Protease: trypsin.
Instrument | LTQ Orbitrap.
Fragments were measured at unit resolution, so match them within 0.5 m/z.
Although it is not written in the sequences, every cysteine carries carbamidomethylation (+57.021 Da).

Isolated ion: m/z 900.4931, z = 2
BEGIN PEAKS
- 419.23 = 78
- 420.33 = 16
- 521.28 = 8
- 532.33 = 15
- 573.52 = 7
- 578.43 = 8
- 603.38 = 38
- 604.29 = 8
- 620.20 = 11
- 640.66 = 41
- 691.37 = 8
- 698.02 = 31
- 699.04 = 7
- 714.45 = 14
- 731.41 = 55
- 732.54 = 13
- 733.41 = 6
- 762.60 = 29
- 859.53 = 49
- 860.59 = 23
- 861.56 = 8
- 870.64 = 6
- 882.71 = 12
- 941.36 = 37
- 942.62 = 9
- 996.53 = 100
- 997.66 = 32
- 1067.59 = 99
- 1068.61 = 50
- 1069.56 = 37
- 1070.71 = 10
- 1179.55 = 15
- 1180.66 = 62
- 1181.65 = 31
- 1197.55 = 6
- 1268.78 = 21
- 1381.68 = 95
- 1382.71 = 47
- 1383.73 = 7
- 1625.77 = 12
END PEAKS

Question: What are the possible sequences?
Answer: YLEDVIAHKQAIPFR [99%]

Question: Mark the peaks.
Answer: y3 at 419.23 | y3 iso1 at 420.33 | b4 at 521.28 | y4 at 532.33 | y5 at 603.38 | y5 iso1 at 604.29 | b5 at 620.20 | y11²⁺ at 640.66 | b12²⁺ at 691.37 | y12²⁺ at 698.02 | y6-NH3 at 714.45 | y6 at 731.41 | y6 iso1 at 732.54 | b6 at 733.41 | y13²⁺ at 762.60 | y7 at 859.53 | y7 iso1 at 860.59 | b8 at 941.36 | y8 at 996.53 | y8 iso1 at 997.66 | y9 at 1067.59 | y9 iso1 at 1068.61 | b10-H2O at 1179.55 | y10 at 1180.66 | y10 iso1 at 1181.65 | b10 at 1197.55 | b11 at 1268.78 | b12 at 1381.68 | b12 iso1 at 1382.71 | b14 at 1625.77

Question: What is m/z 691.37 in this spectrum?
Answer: m/z: 691.37 | Ion: b12²⁺ | Description: the first 12 residues (YLEDVIAHKQAI), charge 2+

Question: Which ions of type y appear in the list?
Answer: y3, y4, y5, y6, y7, y8, y9, y10, y11, y12 and y13.

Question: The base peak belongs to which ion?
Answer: m/z 996.53 represents y8, namely the last 8 residues (HKQAIPFR), charge 1+.